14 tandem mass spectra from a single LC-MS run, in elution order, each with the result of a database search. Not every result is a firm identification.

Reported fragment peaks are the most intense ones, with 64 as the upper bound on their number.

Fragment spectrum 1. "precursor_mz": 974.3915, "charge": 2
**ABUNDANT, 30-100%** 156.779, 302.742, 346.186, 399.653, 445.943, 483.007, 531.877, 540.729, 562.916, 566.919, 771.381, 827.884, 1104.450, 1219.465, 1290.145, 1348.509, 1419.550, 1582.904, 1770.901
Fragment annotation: 346.19 = y3; 1104.45 = y9; 1219.47 = y10; 1348.51 = y11; 1419.55 = y12
Candidate: AAEEQAEDQEEEQDNGR
P(correct): 90%
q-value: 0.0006; Protein's organism: Chlamydomonas reinhardtii; Neutral mass: 1946.768 Da

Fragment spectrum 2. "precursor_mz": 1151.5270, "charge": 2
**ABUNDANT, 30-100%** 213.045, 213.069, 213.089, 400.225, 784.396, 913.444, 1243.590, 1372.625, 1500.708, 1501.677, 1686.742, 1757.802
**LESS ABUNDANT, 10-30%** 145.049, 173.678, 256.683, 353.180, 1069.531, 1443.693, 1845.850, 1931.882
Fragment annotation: 400.23 = y3; 784.40 = y7; 913.44 = y8; 1069.53 = y10; 1243.59 = y12; 1372.63 = y13; 1443.69 = y14; 1500.71 = y15; 1686.74 = y17; 1757.80 = y18; 1931.88 = y20; 353.18 = b3-H2O
Candidate: ELQSSAGEGAESSGVEGQAQPQR
P(correct): 99%
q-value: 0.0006; Protein's organism: Chlamydomonas reinhardtii; Neutral mass: 2301.039 Da

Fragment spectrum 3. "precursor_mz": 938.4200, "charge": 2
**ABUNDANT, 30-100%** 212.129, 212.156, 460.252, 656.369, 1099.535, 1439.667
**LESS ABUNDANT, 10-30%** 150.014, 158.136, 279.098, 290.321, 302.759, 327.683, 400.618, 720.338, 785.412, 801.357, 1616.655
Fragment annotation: 460.25 = y4; 656.37 = y6; 785.41 = y7; 1099.54 = y10; 1439.67 = y13; 720.34 = y13^2; 279.10 = internal-YD
Candidate: ASYDPNEGQEEPVPSTR
P(correct): 90%
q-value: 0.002; Protein's organism: Chlamydomonas reinhardtii; Neutral mass: 1874.825 Da

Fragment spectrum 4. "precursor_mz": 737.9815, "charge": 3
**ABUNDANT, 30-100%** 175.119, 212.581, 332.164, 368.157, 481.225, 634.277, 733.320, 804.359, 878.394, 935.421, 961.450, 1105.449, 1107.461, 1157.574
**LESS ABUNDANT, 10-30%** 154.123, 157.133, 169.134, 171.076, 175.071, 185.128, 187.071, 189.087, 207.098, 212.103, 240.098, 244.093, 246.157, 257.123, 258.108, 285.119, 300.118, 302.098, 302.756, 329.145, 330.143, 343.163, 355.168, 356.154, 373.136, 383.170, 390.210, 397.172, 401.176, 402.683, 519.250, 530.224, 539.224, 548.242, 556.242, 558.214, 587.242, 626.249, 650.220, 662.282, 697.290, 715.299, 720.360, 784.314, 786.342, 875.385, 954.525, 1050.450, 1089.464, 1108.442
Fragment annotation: 207.10 = y2; 185.13 = b2; 332.16 = b3; 548.24 = b5; 662.28 = b7; 733.32 = b8; 804.36 = b9; 1105.45 = b12; 189.09 = y2-H2O; 530.22 = b5-H2O; 786.34 = b9-H2O; 157.13 = a2; 244.09 = internal-EGG; 257.12 = internal-GGAA; 258.11 = internal-AAD; 302.10 = internal-ADD; 329.15 = internal-AAAD; 343.16 = internal-DVGA; 373.14 = internal-AADD
Candidate: AIM(+15.99)SEGGAAADDVGADAGGSGAASST
P(correct): 90%
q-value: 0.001; Protein's organism: Chlamydomonas reinhardtii; Neutral mass: 2210.923 Da

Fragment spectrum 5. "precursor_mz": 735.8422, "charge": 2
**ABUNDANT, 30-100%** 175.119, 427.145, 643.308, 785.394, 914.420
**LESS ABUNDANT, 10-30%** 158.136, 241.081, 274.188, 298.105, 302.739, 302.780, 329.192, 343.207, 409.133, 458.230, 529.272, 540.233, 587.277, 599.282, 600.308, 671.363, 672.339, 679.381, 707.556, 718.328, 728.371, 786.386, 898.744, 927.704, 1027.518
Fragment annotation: 175.12 = y1; 329.19 = y3; 458.23 = y4; 529.27 = y5; 600.31 = y6; 728.37 = y8; 785.39 = y9; 914.42 = y10; 1027.52 = y11; 643.31 = y13^2; 298.11 = b3-NH3; 427.15 = b4-NH3; 540.23 = b5-NH3
Candidate: QGEELEGGAAAEGPR
P(correct): 99%
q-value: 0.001; Protein's organism: Chlamydomonas reinhardtii; Neutral mass: 1469.670 Da

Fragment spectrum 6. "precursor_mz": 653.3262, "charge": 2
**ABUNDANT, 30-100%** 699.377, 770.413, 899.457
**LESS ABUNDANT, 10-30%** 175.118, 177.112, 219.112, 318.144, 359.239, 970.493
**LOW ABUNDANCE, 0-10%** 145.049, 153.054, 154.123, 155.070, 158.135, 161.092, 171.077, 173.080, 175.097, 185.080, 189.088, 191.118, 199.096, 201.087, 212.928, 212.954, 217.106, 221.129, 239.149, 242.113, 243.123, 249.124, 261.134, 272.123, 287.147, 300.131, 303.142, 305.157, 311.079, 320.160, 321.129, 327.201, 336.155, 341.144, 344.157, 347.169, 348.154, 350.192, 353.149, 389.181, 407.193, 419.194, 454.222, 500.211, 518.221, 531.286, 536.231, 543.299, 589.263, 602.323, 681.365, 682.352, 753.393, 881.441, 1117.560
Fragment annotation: 175.12 = y1; 359.24 = y3; 531.29 = y5; 602.32 = y6; 699.38 = y7; 350.19 = y7^2; 770.41 = y8; 899.46 = y9; 970.49 = y10; 1117.56 = y11; 189.09 = b2; 336.16 = b3; 407.19 = b4; 536.23 = b5; 681.37 = y7-H2O; 682.35 = y7-NH3; 753.39 = y8-NH3; 881.44 = y9-H2O; 171.08 = b2-H2O; 318.14 = b3-H2O; 389.18 = b4-H2O; 518.22 = b5-H2O; 589.26 = b6-H2O; 161.09 = a2; 191.12 = internal-FA-CO; 201.09 = internal-AE; 219.11 = internal-FA; 221.13 = internal-TF-CO; 249.12 = internal-TF; 272.12 = internal-AEA; 320.16 = internal-TFA; 341.14 = internal-PAGD; 348.15 = internal-FAE; 419.19 = internal-FAEA
Candidate: STFAEAPAGDLAR
P(correct): 99%
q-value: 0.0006; Protein's organism: Chlamydomonas reinhardtii; Neutral mass: 1304.638 Da

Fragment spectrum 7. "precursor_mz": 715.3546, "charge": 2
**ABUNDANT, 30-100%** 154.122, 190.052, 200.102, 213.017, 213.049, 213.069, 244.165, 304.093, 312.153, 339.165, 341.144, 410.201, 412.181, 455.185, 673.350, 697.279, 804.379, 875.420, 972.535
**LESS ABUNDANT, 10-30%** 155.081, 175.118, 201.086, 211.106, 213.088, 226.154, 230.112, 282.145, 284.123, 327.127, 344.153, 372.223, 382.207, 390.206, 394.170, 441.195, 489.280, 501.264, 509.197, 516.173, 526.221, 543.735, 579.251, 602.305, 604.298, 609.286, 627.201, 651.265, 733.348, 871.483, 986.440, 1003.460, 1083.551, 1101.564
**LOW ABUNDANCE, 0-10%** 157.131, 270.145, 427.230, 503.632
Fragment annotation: 175.12 = y1; 390.21 = y3; 489.28 = y4; 604.30 = y5; 733.35 = y6; 804.38 = y7; 875.42 = y8; 427.23 = b5; 986.44 = y9-NH3; 282.15 = b3-NH3; 339.17 = b4-NH3; 410.20 = b5-NH3
Candidate: QGLGAQAAEDVSQR
P(correct): 99%
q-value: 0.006; Protein's organism: Chlamydomonas reinhardtii; Neutral mass: 1428.695 Da

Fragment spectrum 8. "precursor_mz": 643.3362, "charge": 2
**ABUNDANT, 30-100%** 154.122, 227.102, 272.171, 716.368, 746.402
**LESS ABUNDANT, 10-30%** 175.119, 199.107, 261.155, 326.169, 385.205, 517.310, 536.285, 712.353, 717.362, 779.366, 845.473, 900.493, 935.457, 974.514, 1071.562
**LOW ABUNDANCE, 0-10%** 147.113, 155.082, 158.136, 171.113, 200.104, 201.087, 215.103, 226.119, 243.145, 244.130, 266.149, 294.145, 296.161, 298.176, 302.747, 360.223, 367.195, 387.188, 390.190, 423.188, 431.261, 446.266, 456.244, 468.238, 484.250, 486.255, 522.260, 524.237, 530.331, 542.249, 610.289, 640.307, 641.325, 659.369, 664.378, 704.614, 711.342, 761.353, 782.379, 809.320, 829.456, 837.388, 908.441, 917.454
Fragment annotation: 147.11 = y1; 261.16 = y2; 360.22 = y3; 431.26 = y4; 530.33 = y5; 659.37 = y6; 746.40 = y7; 845.47 = y8; 974.51 = y9; 1071.56 = y10; 536.29 = y10^2; 215.10 = b2; 243.15 = y2-H2O; 244.13 = y2-NH3; 294.15 = b3-H2O; 423.19 = b4-H2O; 522.26 = b5-H2O; 837.39 = b8-H2O; 908.44 = b9-H2O; 326.17 = internal-PEV; 387.19 = internal-SEVA; 542.25 = internal-PEVSE
Candidate: (+42.01)-ATPEVSEVAVNK
P(correct): 99%
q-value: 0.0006; Protein's organism: Chlamydomonas reinhardtii; Neutral mass: 1284.658 Da

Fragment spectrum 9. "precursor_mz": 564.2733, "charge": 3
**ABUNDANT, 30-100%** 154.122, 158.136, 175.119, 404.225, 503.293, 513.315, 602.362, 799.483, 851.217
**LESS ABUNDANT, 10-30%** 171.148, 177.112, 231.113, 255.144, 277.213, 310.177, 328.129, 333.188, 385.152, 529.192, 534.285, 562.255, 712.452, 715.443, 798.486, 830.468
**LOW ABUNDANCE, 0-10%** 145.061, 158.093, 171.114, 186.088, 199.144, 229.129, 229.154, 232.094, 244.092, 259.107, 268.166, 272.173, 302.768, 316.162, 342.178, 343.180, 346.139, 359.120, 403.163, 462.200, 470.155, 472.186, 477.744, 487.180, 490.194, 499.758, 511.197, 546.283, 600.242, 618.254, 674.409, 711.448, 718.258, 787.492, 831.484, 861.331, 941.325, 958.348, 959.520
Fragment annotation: 175.12 = y1; 333.19 = y3; 404.23 = y4; 503.29 = y5; 602.36 = y6; 715.44 = y7; 830.47 = y8; 959.52 = y9; 259.11 = b2; 346.14 = b3; 403.16 = b4; 490.19 = b5; 618.25 = b7; 861.33 = b9; 158.09 = y1-NH3; 229.13 = y2-NH3; 316.16 = y3-NH3; 328.13 = b3-H2O; 385.15 = b4-H2O; 472.19 = b5-H2O; 600.24 = b7-H2O; 958.35 = b10-H2O; 231.11 = a2; 462.20 = a5; 145.06 = internal-SG; 171.11 = internal-VA; 171.15 = internal-VV-CO; 186.09 = internal-AN; 199.14 = internal-VV; 232.09 = internal-SGS; 244.09 = internal-NE; 359.12 = internal-NED
Candidate: (-17.03)-QFSGSGANEDIVVASAR
P(correct): 99%
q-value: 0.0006; Protein's organism: Chlamydomonas reinhardtii; Neutral mass: 1689.798 Da

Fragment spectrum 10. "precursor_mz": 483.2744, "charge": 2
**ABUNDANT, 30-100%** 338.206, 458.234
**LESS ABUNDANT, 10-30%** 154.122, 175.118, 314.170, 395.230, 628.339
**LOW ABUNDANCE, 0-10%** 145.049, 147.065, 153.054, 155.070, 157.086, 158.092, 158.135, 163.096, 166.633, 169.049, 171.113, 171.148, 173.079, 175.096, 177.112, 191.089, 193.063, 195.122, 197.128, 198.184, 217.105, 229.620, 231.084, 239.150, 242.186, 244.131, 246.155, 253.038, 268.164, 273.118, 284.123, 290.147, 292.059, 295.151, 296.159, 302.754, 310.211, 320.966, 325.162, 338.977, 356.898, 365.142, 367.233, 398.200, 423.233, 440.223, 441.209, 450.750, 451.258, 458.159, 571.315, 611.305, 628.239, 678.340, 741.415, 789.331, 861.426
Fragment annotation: 175.12 = y1; 290.15 = y2; 458.23 = y4; 229.62 = y4^2; 571.32 = y5; 628.34 = y6; 338.21 = b3; 395.23 = b4; 158.09 = y1-NH3; 273.12 = y2-NH3; 440.22 = y4-H2O; 441.21 = y4-NH3; 197.13 = a2; 310.21 = a3; 367.23 = a4; 171.11 = internal-LG; 268.16 = internal-GLP; 284.12 = internal-PAD
Candidate: (-17.03)-QLLGLPADR
P(correct): 99%
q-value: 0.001; Protein's organism: Chlamydomonas reinhardtii; Neutral mass: 964.534 Da

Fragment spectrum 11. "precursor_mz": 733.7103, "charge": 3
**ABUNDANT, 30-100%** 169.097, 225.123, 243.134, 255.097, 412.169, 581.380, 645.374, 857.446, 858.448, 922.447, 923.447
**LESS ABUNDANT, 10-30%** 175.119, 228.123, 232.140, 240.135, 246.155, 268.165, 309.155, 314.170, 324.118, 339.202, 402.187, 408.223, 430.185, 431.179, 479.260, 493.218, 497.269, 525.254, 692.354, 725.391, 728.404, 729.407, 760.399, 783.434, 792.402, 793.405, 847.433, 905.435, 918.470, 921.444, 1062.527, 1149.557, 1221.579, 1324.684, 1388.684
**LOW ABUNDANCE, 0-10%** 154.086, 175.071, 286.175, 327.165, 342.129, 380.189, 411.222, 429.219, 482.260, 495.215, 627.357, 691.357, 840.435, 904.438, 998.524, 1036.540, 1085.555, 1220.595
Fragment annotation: 175.12 = y1; 645.37 = y5; 760.40 = y6; 847.43 = y7; 918.47 = y8; 1062.53 = y10; 1149.56 = y11; 1220.60 = y12; 1388.68 = y14; 581.38 = y5-CH4SO; 783.43 = y7-CH4SO; 998.52 = y10-CH4SO; 1085.56 = y11-CH4SO; 1324.68 = y14-CH4SO
Candidate: ATAAPAVASAPAASGSASDPLM(+15.99)LR
P(correct): 90%
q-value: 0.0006; Protein's organism: Chlamydomonas reinhardtii; Neutral mass: 2198.109 Da

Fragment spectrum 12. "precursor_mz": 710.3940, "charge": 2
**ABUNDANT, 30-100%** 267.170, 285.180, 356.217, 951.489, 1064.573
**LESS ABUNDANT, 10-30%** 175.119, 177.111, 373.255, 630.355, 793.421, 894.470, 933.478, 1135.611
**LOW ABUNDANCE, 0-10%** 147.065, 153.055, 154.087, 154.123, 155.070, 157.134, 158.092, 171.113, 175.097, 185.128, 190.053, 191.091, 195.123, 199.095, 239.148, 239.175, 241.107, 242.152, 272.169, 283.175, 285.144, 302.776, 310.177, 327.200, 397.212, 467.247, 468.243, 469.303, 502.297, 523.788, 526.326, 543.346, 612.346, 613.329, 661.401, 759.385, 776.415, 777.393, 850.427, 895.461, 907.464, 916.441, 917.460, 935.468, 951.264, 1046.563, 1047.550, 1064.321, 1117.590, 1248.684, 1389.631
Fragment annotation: 175.12 = y1; 272.17 = y2; 894.47 = y7; 951.49 = y8; 1064.57 = y9; 356.22 = b3; 469.30 = b4; 526.33 = b5; 158.09 = y1-NH3; 933.48 = y8-H2O; 467.25 = y8-H2O^2; 1046.56 = y9-H2O; 1047.55 = y9-NH3; 523.79 = y9-H2O^2; 171.11 = internal-LG
Candidate: ELILGFNTFLPR
P(correct): 65%
Neutral mass: 1418.773 Da

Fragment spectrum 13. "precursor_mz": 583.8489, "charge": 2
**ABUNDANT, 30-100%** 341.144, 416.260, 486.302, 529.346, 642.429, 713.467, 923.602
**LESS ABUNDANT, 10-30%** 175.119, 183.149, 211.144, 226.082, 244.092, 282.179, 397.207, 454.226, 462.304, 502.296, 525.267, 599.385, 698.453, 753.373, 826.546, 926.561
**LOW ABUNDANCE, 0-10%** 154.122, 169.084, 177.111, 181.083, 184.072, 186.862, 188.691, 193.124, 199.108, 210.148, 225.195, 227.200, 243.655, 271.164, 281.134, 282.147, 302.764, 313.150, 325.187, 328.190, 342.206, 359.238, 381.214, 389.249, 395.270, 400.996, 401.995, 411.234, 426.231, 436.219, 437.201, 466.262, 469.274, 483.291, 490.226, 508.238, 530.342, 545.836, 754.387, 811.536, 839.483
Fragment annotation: 175.12 = y1; 359.24 = y3; 416.26 = y4; 529.35 = y5; 642.43 = y6; 713.47 = y7; 826.55 = y8; 923.60 = y9; 462.30 = y9^2; 244.09 = b2; 341.14 = b3; 454.23 = b4; 525.27 = b5; 226.08 = b2-H2O; 436.22 = b4-H2O; 437.20 = b4-NH3; 508.24 = b5-NH3; 313.15 = a3; 426.23 = a4; 183.15 = internal-PL-CO; 211.14 = internal-PL; 282.18 = internal-PLA; 325.19 = internal-NPL
Candidate: (+42.01)-SNPLALLGLAR
P(correct): 99%
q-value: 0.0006; Protein's organism: Chlamydomonas reinhardtii; Neutral mass: 1165.683 Da

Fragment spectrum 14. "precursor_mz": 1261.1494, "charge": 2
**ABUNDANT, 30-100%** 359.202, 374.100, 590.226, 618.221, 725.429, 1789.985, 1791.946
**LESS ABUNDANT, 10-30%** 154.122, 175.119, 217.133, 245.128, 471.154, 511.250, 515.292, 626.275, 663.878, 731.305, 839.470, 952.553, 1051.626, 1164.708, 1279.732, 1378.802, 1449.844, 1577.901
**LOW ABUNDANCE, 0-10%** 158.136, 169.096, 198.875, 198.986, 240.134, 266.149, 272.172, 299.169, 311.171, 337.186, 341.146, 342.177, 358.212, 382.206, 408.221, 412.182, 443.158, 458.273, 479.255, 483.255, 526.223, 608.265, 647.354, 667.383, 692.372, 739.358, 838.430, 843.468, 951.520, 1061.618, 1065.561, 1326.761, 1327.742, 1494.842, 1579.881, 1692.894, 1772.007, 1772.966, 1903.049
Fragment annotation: 175.12 = y1; 359.20 = y3; 458.27 = y4; 515.29 = y5; 725.43 = y7; 839.47 = y8; 952.55 = y9; 1051.63 = y10; 1164.71 = y11; 1279.73 = y12; 1378.80 = y13; 1449.84 = y14; 1577.90 = y16; 1789.99 = y18; 1903.05 = y19; 245.13 = y2-NH3; 342.18 = y3-NH3; 1772.97 = y18-NH3; 299.17 = internal-GAAV; 341.15 = internal-PDGA; 358.21 = internal-PFL; 382.21 = internal-NPLG; 412.18 = internal-PDGAA; 511.25 = internal-PDGAAV
Candidate: QDMPFLPDGAAVDIVLNPLGVPSR
P(correct): 99%
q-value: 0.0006; Protein's organism: Chlamydomonas reinhardtii; Neutral mass: 2520.284 Da

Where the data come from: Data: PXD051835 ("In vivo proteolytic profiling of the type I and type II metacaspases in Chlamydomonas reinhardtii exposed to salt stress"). Sample from Chlamydomonas reinhardtii. The study maps in vivo protease substrates of the two metacaspases (type I and type II) of the green alga Chlamydomonas reinhardtii under standard conditions and salt stress. Wild type and each metacaspase mutant were differentially labelled at protein N-termini, mixed 1:1, and N-terminal peptides enriched, giving four mixed samples (two mutants by two conditions). Experimental condition: material: cells; extract: N-terminal peptides enriched by strong cation exchange; mix: wild type (light label) and metacaspase mutant (heavy label). The protease here was trypsin. Tandem mass spectra were obtained on Q Exactive HF by means of HCD fragmentation.